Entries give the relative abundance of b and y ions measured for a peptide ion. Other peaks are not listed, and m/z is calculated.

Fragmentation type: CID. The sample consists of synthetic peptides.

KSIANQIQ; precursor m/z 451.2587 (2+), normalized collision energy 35
* 147.076 31 y1
* 216.134 1 b2
* 260.160 12 y2
* 321.682 2 b6++
* 329.218 5 b3
* 378.224 8 b7++
* 388.219 7 y3
* 400.255 12 b4
* 502.262 9 y4
* 514.298 5 b5
* 573.299 18 y5
* 642.357 17 b6
* 686.383 2 y6
* 755.441 100 b7

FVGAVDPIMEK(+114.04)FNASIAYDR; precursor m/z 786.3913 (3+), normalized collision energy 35
* 247.144 2 b2
* 304.166 1 b3
* 375.203 2 b4
* 453.209 2 y3
* 474.271 2 b5
* 524.246 5 y4
* 589.298 2 b6
* 637.330 2 y5
* 649.828 2 y10++
* 686.351 2 b7
* 714.349 6 y11++
* 724.362 5 y6
* 724.866 1 b12++
* 795.400 2 y7
* 799.435 1 b8
* 884.938 7 y14++
* 909.442 2 y8
* 917.464 1 b16++
* 930.475 5 b9
* 942.451 11 y15++
* 991.986 7 y16++
* 1027.504 2 y17++
* 1056.511 100 y9
* 1105.549 1 y19++

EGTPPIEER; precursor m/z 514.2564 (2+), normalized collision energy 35
* 175.119 1 y1
* 288.119 5 b3
* 304.162 11 y2
* 370.701 100 y6++
* 421.224 4 y7++
* 433.204 17 y3
* 546.288 2 y4
* 643.341 12 y5
* 740.394 21 y6

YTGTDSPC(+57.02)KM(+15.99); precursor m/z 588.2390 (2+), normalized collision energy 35
* 166.053 1 y1
* 265.118 26 b2
* 294.148 10 y2
* 377.149 3 y6++
* 423.187 8 b4
* 454.179 6 y3
* 456.184 16 y8++
* 505.716 19 b9++
* 506.707 18 y9++
* 538.214 53 b5
* 551.232 64 y4
* 625.246 9 b6
* 638.264 60 y5
* 722.299 3 b7
* 753.291 32 y6
* 854.338 13 y7
* 882.330 9 b8
* 911.360 100 y8
* 1010.425 42 b9
* 1012.407 9 y9